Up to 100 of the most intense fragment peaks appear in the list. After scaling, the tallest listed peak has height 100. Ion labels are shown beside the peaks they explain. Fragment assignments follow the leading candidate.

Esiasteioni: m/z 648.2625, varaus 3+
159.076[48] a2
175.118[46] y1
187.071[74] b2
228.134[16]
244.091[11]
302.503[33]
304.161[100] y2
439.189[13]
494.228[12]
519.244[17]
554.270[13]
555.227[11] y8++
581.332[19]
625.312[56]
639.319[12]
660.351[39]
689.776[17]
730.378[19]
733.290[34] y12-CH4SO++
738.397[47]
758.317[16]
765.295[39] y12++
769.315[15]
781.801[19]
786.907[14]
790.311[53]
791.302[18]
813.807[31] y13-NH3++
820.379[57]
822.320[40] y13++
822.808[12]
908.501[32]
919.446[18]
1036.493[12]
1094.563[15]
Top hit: DALNSAM[Oxidation]DEEM[Oxidation]ERDER
Est. probability: 90%
Share of listed intensity explained: 41%; Cleavages seen: 6 of 15; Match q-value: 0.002; Source protein: Pyruvate dehydrogenase E1 component subunit beta (A0A7M7G6J2); Protein positions: 29-44; Species: Nasonia vitripennis
Probably mixed in: EAGEGLIAAGNHR [z=2] - 625.312 is y6; 738.397 is y7; 908.501 is y9; 1094.563 is y11

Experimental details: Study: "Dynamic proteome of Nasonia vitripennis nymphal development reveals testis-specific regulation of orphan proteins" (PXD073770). Species sampled: Nasonia vitripennis. Proteins were proteolysed with trypsin. Spectrometer: Q Exactive HF.